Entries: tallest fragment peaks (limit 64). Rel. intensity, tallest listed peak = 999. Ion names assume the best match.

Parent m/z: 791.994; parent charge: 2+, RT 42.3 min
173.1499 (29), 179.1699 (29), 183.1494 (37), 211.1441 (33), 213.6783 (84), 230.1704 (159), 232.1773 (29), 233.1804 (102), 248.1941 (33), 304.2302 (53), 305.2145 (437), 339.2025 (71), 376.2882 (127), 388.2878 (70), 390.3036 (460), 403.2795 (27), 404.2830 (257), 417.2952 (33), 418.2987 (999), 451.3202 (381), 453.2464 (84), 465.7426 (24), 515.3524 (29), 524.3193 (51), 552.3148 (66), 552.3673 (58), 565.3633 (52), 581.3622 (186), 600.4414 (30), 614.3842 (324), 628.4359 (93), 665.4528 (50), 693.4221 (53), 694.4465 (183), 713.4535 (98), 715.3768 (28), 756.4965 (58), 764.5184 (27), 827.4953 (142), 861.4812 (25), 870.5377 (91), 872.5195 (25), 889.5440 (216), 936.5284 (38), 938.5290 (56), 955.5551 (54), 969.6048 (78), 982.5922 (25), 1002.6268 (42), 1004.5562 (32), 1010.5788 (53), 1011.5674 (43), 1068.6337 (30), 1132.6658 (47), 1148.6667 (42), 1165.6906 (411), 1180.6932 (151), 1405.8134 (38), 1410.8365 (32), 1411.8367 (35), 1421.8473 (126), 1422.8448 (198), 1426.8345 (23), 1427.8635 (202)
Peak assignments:
b1 418.2987
a1 390.3036
tag ion 305.2145
y7 1165.6906
y1 451.3202
y5 889.5440
b2 581.3622
b3 694.4465
y3 693.4221
y2 565.3633
b7 1132.6658
y6 1002.6268
y7-NH3 1148.6667
int LP-CO 183.1494
int LP 211.1441
y5-NH3 872.5195
Putative peptide: [+304.2071]-LYLPVQNK[+304.2071]
Confidence: probable, 95%
Modified residues: a TMTpro tag on the N-terminus and a TMTpro tag on K8 | Monoisotopic mass: 1581.9740 Da | Backbone bonds with an ion: 6 of 7 | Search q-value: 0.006 | Protein match: Cilia- and flagella-associated protein 20 (CFAP20, Q9Y6A4) | Residues: 183-190 | Observed mass: 1581.973 Da | Order not shown by the fragments: P4-V5

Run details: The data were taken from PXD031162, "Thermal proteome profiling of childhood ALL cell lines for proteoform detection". Sample source (organism): Homo sapiens. Protease used: trypsin. MS2 spectra: HCD, acquired on Q Exactive HF.